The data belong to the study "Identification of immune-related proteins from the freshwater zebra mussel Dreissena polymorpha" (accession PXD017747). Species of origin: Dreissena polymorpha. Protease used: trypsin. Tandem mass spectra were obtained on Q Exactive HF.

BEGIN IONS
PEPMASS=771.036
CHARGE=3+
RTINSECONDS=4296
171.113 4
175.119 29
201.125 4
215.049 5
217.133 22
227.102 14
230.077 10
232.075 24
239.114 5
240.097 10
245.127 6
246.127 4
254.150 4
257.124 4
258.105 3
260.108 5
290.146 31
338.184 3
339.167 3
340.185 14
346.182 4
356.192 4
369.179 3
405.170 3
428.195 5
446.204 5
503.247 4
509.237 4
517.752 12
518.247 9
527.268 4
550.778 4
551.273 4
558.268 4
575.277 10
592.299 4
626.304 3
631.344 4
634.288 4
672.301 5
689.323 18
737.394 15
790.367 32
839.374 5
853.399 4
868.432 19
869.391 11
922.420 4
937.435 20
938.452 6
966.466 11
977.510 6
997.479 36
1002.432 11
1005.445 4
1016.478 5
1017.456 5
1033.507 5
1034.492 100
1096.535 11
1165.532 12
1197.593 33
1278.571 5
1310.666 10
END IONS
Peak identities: 171.113 GL internal, 175.119 y1, 217.133 PF-CO internal, 227.102 PE internal, 239.114 b2-H2O, 240.097 b2-NH3, 245.127 PF internal, 257.124 b2, 260.108 VC[Carbamidomethyl] internal, 290.146 y2, 338.184 b3-H2O, 339.167 b3-NH3, 340.185 PEL internal, 356.192 b3, 405.170 y3, 503.247 PELY internal, 509.237 y9-NH3^2+, 517.752 y9^2+, 518.247 y4, 575.277 y5, 626.304 b5-H2O, 634.288 PELYM internal, 672.301 y6-NH3, 689.323 y6, 790.367 y7, 853.399 b7-NH3, 937.435 y8, 966.466 b8-NH3, 1016.478 y9-H2O, 1017.456 y9-NH3, 1034.492 y9, 1165.532 y10
Call: QQVC[Carbamidomethyl]KPELYMPFTNGLDDR
Confidence: 0.99
Cleavages seen: 12 of 18
Neutral mass: 2310.086 Da
Stretches of unproven order: C4-Y9